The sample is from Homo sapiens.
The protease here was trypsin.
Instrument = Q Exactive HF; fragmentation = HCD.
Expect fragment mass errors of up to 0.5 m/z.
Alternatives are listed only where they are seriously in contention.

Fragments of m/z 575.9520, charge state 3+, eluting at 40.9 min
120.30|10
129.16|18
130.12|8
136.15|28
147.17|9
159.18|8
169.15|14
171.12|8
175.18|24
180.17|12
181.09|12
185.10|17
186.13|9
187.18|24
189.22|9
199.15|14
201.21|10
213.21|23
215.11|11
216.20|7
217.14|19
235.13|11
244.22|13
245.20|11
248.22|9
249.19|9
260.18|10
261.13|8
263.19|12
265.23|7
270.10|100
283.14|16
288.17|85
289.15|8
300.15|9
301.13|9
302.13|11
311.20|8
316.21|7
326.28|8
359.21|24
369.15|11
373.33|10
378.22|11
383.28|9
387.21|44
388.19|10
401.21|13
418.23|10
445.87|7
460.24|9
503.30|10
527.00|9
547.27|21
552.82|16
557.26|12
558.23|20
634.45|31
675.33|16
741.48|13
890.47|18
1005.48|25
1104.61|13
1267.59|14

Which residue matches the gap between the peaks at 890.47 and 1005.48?
The residue matching the gap of 115.01 is aspartate (D), residue mass 115.03.

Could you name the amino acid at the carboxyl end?
R (arginine).

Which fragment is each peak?
136.15 [immonium Y]; 175.18 [y1]; 217.14 [a2]; 265.23 [y4-H2O(2+)]; 369.15 [y9(3+)]; 401.21 [y3-NH3]; 418.23 [y3]; 445.87 [y7(2+)]; 503.30 [y8(2+)]; 547.27 [y4]; 552.82 [y9(2+)]; 634.45 [y10(2+)]; 675.33 [y5]; 741.48 [y12(2+)]; 890.47 [y7]; 1005.48 [y8]; 1104.61 [y9]; 1267.59 [y10]

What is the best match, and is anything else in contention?
FPTIYVDSQKENER - 0.99

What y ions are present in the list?
y1, y3, y4, y5, y7, y8, y9, y10 and y12.

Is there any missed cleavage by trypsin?
Cleavage did not occur after K10; the total is 1.